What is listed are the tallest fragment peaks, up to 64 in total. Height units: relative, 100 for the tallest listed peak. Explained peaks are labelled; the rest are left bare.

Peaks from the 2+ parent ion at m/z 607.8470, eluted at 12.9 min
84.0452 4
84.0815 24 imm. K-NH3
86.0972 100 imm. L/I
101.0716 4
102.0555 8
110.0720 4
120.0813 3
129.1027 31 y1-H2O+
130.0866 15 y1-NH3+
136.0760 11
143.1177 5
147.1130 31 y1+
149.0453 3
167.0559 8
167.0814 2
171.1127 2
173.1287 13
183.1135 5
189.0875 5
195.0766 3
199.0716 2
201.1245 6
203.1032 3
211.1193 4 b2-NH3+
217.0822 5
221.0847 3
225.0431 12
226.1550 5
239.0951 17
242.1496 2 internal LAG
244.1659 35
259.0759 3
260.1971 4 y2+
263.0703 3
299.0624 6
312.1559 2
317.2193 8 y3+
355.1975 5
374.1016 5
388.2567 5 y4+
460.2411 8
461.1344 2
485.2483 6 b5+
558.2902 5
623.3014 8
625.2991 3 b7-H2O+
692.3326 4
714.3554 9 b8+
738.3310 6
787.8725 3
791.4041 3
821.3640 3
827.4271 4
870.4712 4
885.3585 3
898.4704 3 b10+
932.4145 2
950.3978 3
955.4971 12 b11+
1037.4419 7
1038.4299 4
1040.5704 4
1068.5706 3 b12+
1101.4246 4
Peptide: ARAADGTALAGLK
Match confidence: 0.99
Close rivals: none
Error: +1.3 ppm
Intensity explained: 49%
Bonds covered: 6 of 12
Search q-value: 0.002
Source protein: Multifunctional fusion protein (rplJL, A0A0K2G9H7)
Protein positions: 59-71
Organism: Nitrospira moscoviensis
Precursor neutral mass: 1213.679 Da
Specificity: one end was not made by the enzyme

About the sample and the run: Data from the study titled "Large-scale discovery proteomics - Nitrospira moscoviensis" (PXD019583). The sample was sourced from Nitrospira moscoviensis. Conditions of this sample: strain: M-1; genome: NZ_CP011801.1; material: cells; medium: NOB mineral salts medium with nitrite; setting: membrane bioreactor, steady state; extract: membrane protein fraction (DDM solubilised). Proteins were proteolysed with trypsin. Data acquired on Q Exactive.